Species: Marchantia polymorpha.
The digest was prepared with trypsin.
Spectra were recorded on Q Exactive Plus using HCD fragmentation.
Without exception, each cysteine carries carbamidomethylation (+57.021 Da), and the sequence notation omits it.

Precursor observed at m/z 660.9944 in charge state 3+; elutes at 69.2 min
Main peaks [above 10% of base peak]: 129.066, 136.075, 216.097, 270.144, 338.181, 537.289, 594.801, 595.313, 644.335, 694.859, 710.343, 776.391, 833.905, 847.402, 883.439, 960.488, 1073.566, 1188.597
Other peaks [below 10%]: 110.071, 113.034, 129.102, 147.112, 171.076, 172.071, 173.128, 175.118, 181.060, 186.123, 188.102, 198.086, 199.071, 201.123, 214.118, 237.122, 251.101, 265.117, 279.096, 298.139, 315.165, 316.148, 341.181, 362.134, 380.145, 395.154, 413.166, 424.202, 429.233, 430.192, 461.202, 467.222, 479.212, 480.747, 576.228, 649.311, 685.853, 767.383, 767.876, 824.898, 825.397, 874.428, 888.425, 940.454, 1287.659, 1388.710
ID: TNVDYTVDLLHDKEYR
Posterior probability: 99%
Precursor mass error: +1.3 ppm | Intensity explained: 88% | Organism: Marchantia polymorpha | Precursor neutral mass: 1979.961 Da
Fragment ions:
216.097,b2
833.905,y13 2+
776.391,y12 2+
694.859,y11 2+
883.439,y14 2+
847.402,y6
338.181,y2
595.313,y4
960.488,y7
1188.597,y9
644.335,y10 2+
136.075,Imm-Y
710.343,y5
537.289,y8 2+
594.801,y9 2+
1073.566,y8
175.118,y1
413.166,b4-NH3
188.102,a2
199.071,b2-NH3
424.202,y6 2+
315.165,b3
186.123,int(NV-CO)
825.397,y13-NH3 2+
251.101,int(DY-CO)
479.212,int(VDYT)
316.148,int(TVD)
110.071,Imm-H
1287.659,y10
767.383,y12-H2O 2+
824.898,y13-H2O 2+
298.139,b3-NH3
362.134,int(DYT-H2O)
380.145,int(DYT)
198.086,b2-H2O
874.428,y14-H2O 2+
430.192,b4
279.096,int(DY)
237.122,int(YT-CO)
767.876,y12-NH3 2+
265.117,int(YT)
467.222,y3
940.454,y15 2+
173.128,int(TV-CO)
576.228,b5-NH3
480.747,y7 2+
1388.710,y11
214.118,int(NV)
429.233,int(TVDL)
685.853,y11-H2O 2+
201.123,int(TV)